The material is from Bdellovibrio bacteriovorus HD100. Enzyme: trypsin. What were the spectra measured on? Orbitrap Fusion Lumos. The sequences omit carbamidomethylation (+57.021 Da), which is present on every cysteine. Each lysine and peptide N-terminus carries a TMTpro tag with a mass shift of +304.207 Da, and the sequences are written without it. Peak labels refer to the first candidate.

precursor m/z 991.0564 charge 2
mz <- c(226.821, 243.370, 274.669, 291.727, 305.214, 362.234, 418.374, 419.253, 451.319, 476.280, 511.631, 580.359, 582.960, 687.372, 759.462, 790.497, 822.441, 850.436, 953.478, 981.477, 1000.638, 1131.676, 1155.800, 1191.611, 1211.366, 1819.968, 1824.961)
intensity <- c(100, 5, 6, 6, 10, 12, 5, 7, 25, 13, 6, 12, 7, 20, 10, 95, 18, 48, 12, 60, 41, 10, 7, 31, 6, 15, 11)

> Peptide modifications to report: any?
None.

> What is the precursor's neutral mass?
1980.098 Da, i.e. (m/z − 1.00728) × 2.

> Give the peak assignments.
y1 +K 451.319 | y2 +E 580.359 | y4 +PL 790.497 | y6 +PI 1000.638 | y7 +M 1131.676 | b1 +G 362.234 | b2 +G 419.253 | b3 +G 476.280 | b5 +PN 687.372 | b6 +Y 850.436 | b7 +M 981.477 | b9 +PI 1191.611 | a6 822.441 | a7 953.478 | intact tag 305.214

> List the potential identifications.
GGGPNYMPIPLEK (confidence 0.99)

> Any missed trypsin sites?
Missed cleavages: none.

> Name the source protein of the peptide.
Acriflavin resistance protein (acrF, Q6MPG6), residues 249 to 261.

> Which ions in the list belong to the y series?
y1, y2, y4, y6 and y7.